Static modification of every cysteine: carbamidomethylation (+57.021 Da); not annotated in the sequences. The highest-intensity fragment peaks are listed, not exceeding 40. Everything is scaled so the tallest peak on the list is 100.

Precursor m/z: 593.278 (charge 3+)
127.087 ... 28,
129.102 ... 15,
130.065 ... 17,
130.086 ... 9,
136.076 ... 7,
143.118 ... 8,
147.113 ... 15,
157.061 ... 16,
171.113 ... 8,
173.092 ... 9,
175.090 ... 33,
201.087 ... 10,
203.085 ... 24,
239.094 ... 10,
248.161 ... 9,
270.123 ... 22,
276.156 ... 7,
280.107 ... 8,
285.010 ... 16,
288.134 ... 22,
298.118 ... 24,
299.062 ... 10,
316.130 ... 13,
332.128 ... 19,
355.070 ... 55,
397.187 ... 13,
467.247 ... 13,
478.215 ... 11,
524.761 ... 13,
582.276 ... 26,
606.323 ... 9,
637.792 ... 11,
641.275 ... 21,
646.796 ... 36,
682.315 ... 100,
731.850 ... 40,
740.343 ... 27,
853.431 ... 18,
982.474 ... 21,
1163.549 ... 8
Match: EWVAEDDNGRPNFTK (confidence 0.99)
Modified residues: none
Neutral mass: 1776.812 Da
Order taken from the database: E1-W2, N8-R10, P11-F13
Explained peaks:
y1	147.113
y2	248.161
y5	606.323
y8(2+)	467.247
y9(2+)	524.761
y10	1163.549
y10(2+)	582.276
y11(2+)	646.796
y12(2+)	682.315
y13(2+)	731.850
b2	316.130
y1-H2O	129.102
y1-NH3	130.086
y11-H2O(2+)	637.792
b2-H2O	298.118
b3-H2O	397.187
a2	288.134
internal VA-CO	143.118
internal VA	171.113
internal AE-CO	173.092
internal AE	201.087

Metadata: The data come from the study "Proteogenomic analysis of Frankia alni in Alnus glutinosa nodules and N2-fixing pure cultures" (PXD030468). Sample origin: Frankia alni. Conditions of this sample: strain: ACN14a. Enzymatic digestion was performed using trypsin. The data come from Q Exactive HF.